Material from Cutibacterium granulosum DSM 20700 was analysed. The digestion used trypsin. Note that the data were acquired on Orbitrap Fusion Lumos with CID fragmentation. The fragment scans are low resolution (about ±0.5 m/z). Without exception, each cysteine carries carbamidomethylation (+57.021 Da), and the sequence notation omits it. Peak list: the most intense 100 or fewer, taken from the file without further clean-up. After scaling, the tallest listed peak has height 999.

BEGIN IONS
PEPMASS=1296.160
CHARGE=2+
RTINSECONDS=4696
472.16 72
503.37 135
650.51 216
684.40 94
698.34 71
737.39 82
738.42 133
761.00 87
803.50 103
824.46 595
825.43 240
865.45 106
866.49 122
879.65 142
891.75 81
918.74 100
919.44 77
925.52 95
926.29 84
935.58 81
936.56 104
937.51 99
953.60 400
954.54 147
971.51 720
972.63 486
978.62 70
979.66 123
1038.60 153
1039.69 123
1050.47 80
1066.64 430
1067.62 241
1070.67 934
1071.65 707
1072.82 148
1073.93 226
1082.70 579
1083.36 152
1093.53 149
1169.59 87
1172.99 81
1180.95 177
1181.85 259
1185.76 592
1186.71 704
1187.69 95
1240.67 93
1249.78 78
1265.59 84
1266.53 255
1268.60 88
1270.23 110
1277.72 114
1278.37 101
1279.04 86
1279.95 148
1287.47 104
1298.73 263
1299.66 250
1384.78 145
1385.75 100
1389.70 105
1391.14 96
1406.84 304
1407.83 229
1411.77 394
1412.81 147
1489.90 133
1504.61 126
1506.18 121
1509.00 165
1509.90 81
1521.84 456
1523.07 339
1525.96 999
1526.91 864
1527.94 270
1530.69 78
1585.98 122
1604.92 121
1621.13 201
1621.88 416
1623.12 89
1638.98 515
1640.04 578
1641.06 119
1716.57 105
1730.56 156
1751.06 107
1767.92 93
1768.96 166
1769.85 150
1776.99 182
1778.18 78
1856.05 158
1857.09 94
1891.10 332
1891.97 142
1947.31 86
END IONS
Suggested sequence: LVTDGTDNHINLLDVFSSFGLTGR
Probability correct: 99%
Next best: -
Elemental formula: C114H179N31O38; Theoretical neutral mass: 2590.3027 Da; Matched intensity: 53%; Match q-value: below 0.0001; From protein: Serine hydroxymethyltransferase (glyA, U1FBK2); Residues: 360-383; Measured neutral mass: 2590.305 Da; Order not fixed by the main ion series: L1-H9, G20-R24
Assigned peaks: 503.37 -> y5, 650.51 -> y6, 737.39 -> y7, 824.46 -> y8, 971.51 -> y9, 1070.67 -> y10, 1185.76 -> y11, 1298.73 -> y12, 1411.77 -> y13, 1525.96 -> y14, 1638.98 -> y15, 953.60 -> b9, 1066.64 -> b10, 1406.84 -> b13, 1521.84 -> b14, 1767.92 -> b16, 684.40 -> b7-18, 935.58 -> b9-18, 1389.70 -> b13-17, 925.52 -> a9, 1038.60 -> a10, 936.56 -> b9-17 or y17-18^2+, 1287.47 -> precursor-18^2+, 825.43 -> y8 13C, 972.63 -> y9 13C, 1067.62 -> b10 13C, 1071.65 -> y10 13C, 1299.66 -> y12 13C, 1407.83 -> b13 13C, 1412.81 -> y13 13C, 1526.91 -> y14 13C, 1640.04 -> y15 13C